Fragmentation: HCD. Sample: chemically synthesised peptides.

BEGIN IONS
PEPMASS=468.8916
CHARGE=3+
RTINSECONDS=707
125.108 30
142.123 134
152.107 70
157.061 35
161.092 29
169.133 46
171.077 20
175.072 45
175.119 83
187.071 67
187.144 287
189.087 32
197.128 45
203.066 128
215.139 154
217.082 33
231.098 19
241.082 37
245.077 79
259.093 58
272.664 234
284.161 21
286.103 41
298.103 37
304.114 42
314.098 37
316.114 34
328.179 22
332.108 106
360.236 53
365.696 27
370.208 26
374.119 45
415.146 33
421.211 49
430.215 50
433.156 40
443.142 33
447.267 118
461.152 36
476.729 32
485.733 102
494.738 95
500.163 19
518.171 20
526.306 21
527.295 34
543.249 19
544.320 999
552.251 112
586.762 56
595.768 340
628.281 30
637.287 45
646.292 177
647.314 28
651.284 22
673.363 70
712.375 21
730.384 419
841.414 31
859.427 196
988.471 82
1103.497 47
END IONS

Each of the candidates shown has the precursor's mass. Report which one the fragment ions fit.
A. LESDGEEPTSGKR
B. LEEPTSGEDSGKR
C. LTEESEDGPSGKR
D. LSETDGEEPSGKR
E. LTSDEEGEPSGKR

LTSDEEGEPSGKR, option E.

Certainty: 99%
Peak assignments:
y1 175.119
y3 360.236
y4 447.267
y5 544.320
y5²⁺ 272.664
y6 673.363
y7 730.384
y7²⁺ 365.696
y8 859.427
y8²⁺ 430.215
y9 988.471
y9²⁺ 494.738
y10 1103.497
y10²⁺ 552.251
y11²⁺ 595.768
y12²⁺ 646.292
b2 215.139
y5-H2O 526.306
y5-NH3 527.295
y6-H2O²⁺ 328.179
y7-H2O 712.375
y8-H2O 841.414
y8-H2O²⁺ 421.211
y9-H2O²⁺ 485.733
y10-H2O²⁺ 543.249
y11-H2O²⁺ 586.762
y12-H2O²⁺ 637.287
b2-H2O 197.128
b3-H2O 284.161
a2 187.144
int(TS-CO) 161.092
int(TS-H2O) 171.077
int(SD-CO) 175.072
int(EG) 187.071
int(TS) 189.087
int(SD) 203.066
int(DE-CO) 217.082
int(EE-CO) 231.098
int(EE-H2O) 241.082
int(DE) 245.077
int(EE) 259.093
int(TSD-H2O) 286.103
int(EEG-H2O) 298.103
int(TSD) 304.114
int(SDE-H2O) 314.098
int(EEG) 316.114
int(SDE) 332.108
int(PSGK) 370.208
int(DEE) 374.119
int(TSDE) 433.156
int(SDEE) 461.152